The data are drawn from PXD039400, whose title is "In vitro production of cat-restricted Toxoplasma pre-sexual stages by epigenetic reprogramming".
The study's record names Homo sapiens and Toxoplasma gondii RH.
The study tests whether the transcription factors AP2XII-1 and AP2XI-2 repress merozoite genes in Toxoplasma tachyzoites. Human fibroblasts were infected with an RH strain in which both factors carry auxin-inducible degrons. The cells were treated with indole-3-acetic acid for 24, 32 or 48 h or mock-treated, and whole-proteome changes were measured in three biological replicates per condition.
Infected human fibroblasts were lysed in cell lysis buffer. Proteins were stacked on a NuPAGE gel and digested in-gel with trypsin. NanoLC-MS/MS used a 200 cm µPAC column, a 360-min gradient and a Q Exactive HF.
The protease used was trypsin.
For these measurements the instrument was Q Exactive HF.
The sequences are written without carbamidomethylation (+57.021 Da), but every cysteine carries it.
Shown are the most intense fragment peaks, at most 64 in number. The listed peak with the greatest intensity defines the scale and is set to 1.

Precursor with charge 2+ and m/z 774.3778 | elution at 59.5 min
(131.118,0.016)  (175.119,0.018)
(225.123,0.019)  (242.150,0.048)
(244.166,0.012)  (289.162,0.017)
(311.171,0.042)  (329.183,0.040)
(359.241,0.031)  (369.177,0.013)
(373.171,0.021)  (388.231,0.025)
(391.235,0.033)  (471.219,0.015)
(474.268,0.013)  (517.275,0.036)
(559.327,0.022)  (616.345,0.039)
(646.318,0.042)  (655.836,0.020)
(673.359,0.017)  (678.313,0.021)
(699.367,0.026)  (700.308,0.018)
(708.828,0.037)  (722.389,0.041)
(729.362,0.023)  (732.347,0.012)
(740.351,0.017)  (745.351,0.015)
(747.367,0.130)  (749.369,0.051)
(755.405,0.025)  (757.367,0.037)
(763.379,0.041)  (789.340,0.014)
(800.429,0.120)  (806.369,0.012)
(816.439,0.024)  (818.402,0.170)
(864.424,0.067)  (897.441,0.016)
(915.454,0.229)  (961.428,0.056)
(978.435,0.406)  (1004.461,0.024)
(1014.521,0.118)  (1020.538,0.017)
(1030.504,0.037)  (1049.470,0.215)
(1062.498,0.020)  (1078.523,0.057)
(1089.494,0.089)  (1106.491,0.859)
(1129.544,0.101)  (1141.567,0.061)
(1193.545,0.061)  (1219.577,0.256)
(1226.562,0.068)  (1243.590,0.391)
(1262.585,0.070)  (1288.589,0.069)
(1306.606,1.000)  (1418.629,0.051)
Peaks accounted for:
m/z 175.12: y1 +R
m/z 289.16: y3 +GG
m/z 388.23: y4 +V
m/z 517.28: y5 +E
m/z 646.32: y6 +E
m/z 747.37: y7 +T
m/z 818.40: y8 +A
m/z 978.44: y9 +C
m/z 1049.47: y10 +A
m/z 1106.49: y11 +G
m/z 1219.58: y12 +L
m/z 1306.61: y13 +S
m/z 242.15: b2 +LQ
m/z 329.18: b3 +S
m/z 1288.59: y13-H2O
m/z 708.83: y14-H2O++
m/z 225.12: b2-NH3
m/z 311.17: b3-H2O
Peptide call: LQSLGACATEEVGGR
Assignment confidence: near certain, 99%
Modifications: only the fixed ones; Calculated mass: 1546.7410 Da; Error: +0.1 ppm; Matched intensity: 60%; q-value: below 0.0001; Protein: Putative transmembrane protein (BN1205_054570, V4ZBY1); Protein's organism: Toxoplasma gondii; Neutral mass: 1546.741 Da